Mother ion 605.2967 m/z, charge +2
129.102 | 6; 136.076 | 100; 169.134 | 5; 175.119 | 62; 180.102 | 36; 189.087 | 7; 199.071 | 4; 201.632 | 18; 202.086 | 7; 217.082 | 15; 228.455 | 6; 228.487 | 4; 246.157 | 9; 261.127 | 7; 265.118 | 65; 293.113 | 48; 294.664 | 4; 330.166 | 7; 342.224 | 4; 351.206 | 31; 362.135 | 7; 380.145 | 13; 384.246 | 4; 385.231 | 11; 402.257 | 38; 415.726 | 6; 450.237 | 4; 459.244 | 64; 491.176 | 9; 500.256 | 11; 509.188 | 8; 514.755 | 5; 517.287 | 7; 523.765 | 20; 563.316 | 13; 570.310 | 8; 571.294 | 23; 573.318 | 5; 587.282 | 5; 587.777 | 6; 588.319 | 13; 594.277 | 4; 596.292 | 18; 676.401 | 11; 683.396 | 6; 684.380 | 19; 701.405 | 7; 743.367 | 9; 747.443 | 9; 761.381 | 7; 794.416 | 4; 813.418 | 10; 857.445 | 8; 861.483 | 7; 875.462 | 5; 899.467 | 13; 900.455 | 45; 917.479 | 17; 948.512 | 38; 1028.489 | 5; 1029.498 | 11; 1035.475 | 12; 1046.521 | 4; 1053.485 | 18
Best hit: YESELADARR
P(correct): 99%
Chemical formula: C50H80N16O19 | Calculated monoisotopic mass: 1208.5786 Da | Precursor mass error: +0.2 ppm | Matched intensity: 75% | Observed mass: 1208.579 Da
Labelled peaks: y1 (175.119); y3 (402.257); y4 (517.287); y5 (588.319); y5(2+) (294.664); y6 (701.405); y6(2+) (351.206); y7(2+) (415.726); y8 (917.479); y8(2+) (459.244); y9 (1046.521); y9(2+) (523.765); b2 (293.113); b3 (380.145); b4 (509.188); b9 (1035.475); y3-H2O (384.246); y3-NH3 (385.231); y4-NH3 (500.256); y5-H2O (570.310); y5-NH3 (571.294); y6-H2O (683.396); y6-NH3 (684.380); y7-NH3 (813.418); y8-H2O (899.467); y8-NH3 (900.455); y8-H2O(2+) (450.237); y9-NH3 (1029.498); y9-H2O(2+) (514.755); b3-H2O (362.135); b4-H2O (491.176); a2 (265.118); p-H2O(2+) (596.292); internal ES-CO (189.087); internal ES-H2O (199.071); internal ES (217.082); internal SEL (330.166); Imm-Y (136.076)

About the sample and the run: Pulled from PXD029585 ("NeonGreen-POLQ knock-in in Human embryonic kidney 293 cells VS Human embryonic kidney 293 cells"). The sample was obtained from Homo sapiens. Recorded for this sample: strain: HEK-293T; material: nuclear extract; extract: mNeonGreen-Trap immunoprecipitation. The protease here was trypsin. Recorded with HCD fragmentation (instrument: Orbitrap Exploris 480).